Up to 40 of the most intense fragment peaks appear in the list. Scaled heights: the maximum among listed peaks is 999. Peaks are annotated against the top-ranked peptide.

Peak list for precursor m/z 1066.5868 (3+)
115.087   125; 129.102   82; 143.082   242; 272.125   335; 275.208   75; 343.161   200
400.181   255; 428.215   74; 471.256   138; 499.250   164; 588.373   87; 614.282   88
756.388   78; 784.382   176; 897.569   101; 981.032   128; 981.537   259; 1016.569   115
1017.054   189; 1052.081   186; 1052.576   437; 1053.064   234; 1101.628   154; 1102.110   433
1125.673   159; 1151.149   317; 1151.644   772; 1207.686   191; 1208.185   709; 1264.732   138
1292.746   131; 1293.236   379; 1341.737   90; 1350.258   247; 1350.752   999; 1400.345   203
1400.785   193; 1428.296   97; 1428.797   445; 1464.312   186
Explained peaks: y2 +KK 275.208; y5 +AEI 588.373; y8 +PLV 897.569; y10 +PM 1125.673; y20++ 981.032; y21++ +A 1016.569; y22++ +A 1052.081; y23++ +V 1101.628; y24++ +V 1151.149; y25++ +I 1207.686; y27++ +GL 1292.746; y28++ +D 1350.258; y30++ +GV 1428.296; b2 +AA 143.082; b3 +E 272.125; b4 +A 343.161; b5 +G 400.181; b6 +V 499.250; b7 +D 614.282; b9 +GL 784.382; y1-H2O 129.102; y28-NH3++ 1341.737; a2 115.087; a6 471.256; a9 756.388; y20++ isotope 981.537; y22++ isotope 1052.576; y24++ isotope 1151.644
Candidate peptides:
* AAEAGVDGLIVVAAGAGGHAGTLNPMPLVAEIKK, 90%
Calculated mass: 3196.7278 Da; Share of listed intensity explained: 56%; Bonds covered: 16 of 33; Protein match: 2-nitropropane dioxygenase NPD (Celly_1059, F0RET3); Residues: 139-172; Protein's organism: Cellulophaga lytica; Neutral mass: 3196.739 Da; Order taken from the database: G8-L9, G15-N24, P25-M26, P27-V29, A30-I32

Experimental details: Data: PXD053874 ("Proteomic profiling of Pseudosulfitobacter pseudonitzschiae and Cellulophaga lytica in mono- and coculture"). Organisms in this study: Cellulophaga lytica and Pseudosulfitobacter pseudonitzschiae. The sample: material: cells from agar colonies; medium: RMAR agar (1.2% agar). Enzyme used for proteolysis: trypsin. Instrument used: Orbitrap Exploris 480. Fragmentation used: HCD.